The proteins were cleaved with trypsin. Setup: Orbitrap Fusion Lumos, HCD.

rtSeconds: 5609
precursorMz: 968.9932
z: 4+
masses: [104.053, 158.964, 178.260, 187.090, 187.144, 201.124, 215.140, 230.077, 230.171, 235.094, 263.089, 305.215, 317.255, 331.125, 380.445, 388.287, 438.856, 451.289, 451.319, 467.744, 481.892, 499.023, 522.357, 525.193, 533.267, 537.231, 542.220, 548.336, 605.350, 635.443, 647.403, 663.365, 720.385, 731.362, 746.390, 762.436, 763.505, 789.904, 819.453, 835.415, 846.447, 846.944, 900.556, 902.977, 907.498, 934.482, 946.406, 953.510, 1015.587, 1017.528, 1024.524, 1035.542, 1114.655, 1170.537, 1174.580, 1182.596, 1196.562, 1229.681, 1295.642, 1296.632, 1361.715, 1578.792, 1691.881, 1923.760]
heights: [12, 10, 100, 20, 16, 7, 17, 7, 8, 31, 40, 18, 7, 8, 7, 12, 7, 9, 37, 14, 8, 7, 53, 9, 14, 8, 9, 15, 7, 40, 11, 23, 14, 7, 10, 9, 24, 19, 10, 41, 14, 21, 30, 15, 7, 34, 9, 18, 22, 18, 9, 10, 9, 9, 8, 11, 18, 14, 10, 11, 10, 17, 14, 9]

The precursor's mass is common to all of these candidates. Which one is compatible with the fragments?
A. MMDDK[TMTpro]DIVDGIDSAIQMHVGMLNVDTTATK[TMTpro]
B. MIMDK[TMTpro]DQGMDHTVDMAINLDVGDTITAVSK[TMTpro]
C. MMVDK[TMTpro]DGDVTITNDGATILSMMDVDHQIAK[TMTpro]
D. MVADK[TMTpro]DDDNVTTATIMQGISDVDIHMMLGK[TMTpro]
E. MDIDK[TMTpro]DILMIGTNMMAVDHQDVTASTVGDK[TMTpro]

Pick C, MMVDK[TMTpro]DGDVTITNDGATILSMMDVDHQIAK[TMTpro]. Matched b and y ions by option: 2 for A, 2 for B, 21 for C, 1 for D and 2 for E.

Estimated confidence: almost certain
Fragment ions:
mz,ion
104.053,immonium M
187.144,int(TI-CO)
201.124,int(VT)
215.140,int(TI)
230.077,int(ND)
235.094,a2
263.089,b2
305.215,whole tag
331.125,int(TND)
451.319,y1
522.357,y2
548.336,int(DK[TMTpro])
635.443,y3
647.403,int(VDK[TMTpro])
663.365,int(DK[TMTpro]D)
720.385,int(DK[TMTpro]DG)
746.390,y10++
762.436,int(VDK[TMTpro]D)
763.505,y4
789.904,y11++
846.447,y12++
846.944,y12++ iso1
900.556,y5
902.977,y13++
953.510,y14++
1015.587,y6
1017.528,y16++
1024.524,b6
1114.655,y7
1182.596,y19++
1196.562,b8
1229.681,y8
1295.642,b9
1578.792,y11
1691.881,y12